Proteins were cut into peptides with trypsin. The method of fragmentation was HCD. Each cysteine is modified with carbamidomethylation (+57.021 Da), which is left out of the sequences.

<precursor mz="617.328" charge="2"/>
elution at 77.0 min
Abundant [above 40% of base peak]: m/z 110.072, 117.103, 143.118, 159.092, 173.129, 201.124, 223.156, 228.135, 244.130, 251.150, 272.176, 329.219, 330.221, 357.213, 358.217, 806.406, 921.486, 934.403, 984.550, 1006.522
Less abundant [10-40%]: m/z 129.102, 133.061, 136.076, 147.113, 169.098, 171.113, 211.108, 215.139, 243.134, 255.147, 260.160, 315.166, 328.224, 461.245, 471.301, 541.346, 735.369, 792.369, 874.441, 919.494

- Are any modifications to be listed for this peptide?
  No.

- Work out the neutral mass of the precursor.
  1232.641 Da, obtained as 2 × (m/z − 1.00728).

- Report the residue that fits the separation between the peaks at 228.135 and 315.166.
  The residue matching the gap of 87.031 is serine (S), residue mass 87.032.

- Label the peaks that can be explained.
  {"147.113": "y(1)", "735.369": "y(6)", "806.406": "y(7)", "919.494": "y(8)", "1006.522": "y(9)", "228.135": "b(2)", "315.166": "b(3)", "129.102": "y(1)-H2O", "329.219": "y(3)-H2O", "211.108": "b(2)-NH3"}

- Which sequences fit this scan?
  - VQSLALDCLSK (99%)

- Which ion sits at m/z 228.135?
  m/z: 228.135 | Ion: b(2) | Description: the first 2 residues (VQ), charge 1+

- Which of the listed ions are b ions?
  b2 and b3.